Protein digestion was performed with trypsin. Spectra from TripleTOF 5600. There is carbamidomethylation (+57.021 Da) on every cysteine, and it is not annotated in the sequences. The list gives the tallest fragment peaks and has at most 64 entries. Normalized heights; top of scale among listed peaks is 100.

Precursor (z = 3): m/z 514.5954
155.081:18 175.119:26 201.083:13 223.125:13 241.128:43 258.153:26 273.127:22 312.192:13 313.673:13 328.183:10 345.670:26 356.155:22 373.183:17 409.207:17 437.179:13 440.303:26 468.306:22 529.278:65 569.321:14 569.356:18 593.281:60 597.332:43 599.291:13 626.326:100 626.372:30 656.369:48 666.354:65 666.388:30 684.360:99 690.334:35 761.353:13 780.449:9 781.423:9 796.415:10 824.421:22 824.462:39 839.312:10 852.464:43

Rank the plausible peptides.
TRPIESPAPGVM[Oxidation]DR
Estimated confidence: 99%

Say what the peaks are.
175.119 → y1
437.179 → y3
593.281 → y5
690.334 → y6
345.670 → y6++
761.353 → y7
258.153 → b2
597.332 → b5
684.360 → b6
781.423 → b7
852.464 → b8
373.183 → y3-CH4SO
529.278 → y5-CH4SO
626.326 → y6-CH4SO
241.128 → b2-NH3
666.354 → b6-H2O
824.462 → a8
155.081 → PG internal

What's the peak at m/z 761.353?
m/z 761.353 corresponds to y7, i.e. the last 7 residues (APGVMDR), charge 1+.

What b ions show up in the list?
b2, b5, b6, b7 and b8.

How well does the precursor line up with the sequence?
The theoretical m/z is 514.5962, which gives an error of -1.6 ppm.

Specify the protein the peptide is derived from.
ATP synthase subunit alpha (atpA, P37808), residues 126 to 139.